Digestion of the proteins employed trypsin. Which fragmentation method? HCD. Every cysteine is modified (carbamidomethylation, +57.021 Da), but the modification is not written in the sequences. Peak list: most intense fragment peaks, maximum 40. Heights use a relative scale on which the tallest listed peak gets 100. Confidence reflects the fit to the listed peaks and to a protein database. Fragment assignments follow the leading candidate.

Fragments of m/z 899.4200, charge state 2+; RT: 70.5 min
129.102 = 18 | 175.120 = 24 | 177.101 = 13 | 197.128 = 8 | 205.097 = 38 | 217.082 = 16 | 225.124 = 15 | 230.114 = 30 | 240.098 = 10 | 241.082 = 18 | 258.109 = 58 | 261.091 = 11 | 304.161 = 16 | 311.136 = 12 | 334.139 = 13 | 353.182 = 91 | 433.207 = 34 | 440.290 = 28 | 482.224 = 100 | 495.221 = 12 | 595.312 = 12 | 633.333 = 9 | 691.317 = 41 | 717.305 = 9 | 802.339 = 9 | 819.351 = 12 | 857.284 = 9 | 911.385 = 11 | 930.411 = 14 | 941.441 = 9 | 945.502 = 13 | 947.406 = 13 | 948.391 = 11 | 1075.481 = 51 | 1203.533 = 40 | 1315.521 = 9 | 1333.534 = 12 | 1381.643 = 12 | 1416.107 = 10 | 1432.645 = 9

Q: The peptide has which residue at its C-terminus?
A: R (arginine).

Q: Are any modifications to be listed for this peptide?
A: Yes. Reportable: cyclisation to pyroglutamate on the N-terminus.

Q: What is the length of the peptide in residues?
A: It has 14 residues.

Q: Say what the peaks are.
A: 175.120 is y1; 304.161 is y2; 433.207 is y3; 819.351 is y6; 947.406 is y7; 1075.481 is y8; 1203.533 is y9; 225.124 is b2; 353.182 is b3; 482.224 is b4; 595.312 is b5; 197.128 is a2; 230.114 is int(QE-28); 240.098 is int(QE-18); 258.109 is int(QE)

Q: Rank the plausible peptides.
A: (pyro)-QLQELQQQQEEEER, firm, 99%

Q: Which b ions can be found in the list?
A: b2, b3, b4 and b5.

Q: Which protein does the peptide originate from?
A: Nitric oxide-associated protein 1 (NOA1, Q8NC60), residues 90 to 103.

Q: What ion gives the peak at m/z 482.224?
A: That's b4 at m/z 482.224, in other words the first 4 residues (QLQE), charge 1+.

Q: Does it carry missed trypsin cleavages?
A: There are none.